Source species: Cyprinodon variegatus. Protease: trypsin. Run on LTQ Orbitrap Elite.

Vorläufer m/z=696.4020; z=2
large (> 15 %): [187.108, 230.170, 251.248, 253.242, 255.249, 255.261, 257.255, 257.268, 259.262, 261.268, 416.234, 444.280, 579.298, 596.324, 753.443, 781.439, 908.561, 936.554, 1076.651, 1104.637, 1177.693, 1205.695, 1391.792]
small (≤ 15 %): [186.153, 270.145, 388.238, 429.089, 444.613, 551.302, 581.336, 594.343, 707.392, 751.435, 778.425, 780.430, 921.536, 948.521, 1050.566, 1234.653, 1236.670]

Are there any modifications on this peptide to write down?
Yes, it has a TMT 6/10/11-plex tag on the N-terminus and a TMT 6/10/11-plex tag on K4.

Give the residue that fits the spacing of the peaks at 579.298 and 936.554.
That is a gap of 357.256, so it matches lysine (K) with a TMT 6/10/11-plex tag (residue mass 357.258).

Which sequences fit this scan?
#1 [TMT6plex]-GEYK[TMT6plex]PATPA - 0.99

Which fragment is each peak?
| m/z | ion |
|---|---|
| 187.108 | y2 |
| 230.170 | whole tag |
| 270.145 | y3-H2O |
| 388.238 | a2 |
| 416.234 | b2 |
| 551.302 | a3 |
| 579.298 | b3 |
| 594.343 | b7-H2O 2+ |
| 908.561 | a4 |
| 936.554 | b4 |
| 1076.651 | a6 |
| 1104.637 | b6 |
| 1177.693 | a7 |
| 1205.695 | b7 |
| 1391.792 | p |

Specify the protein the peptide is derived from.
Fructose-bisphosphate aldolase (A0A3Q2EIU3), residues 342 to 350 (other genes whose proteins hold it: 1).

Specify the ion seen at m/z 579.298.
At m/z 579.298 the ion is b3, which denotes the first 3 residues (GEY), charge 1+.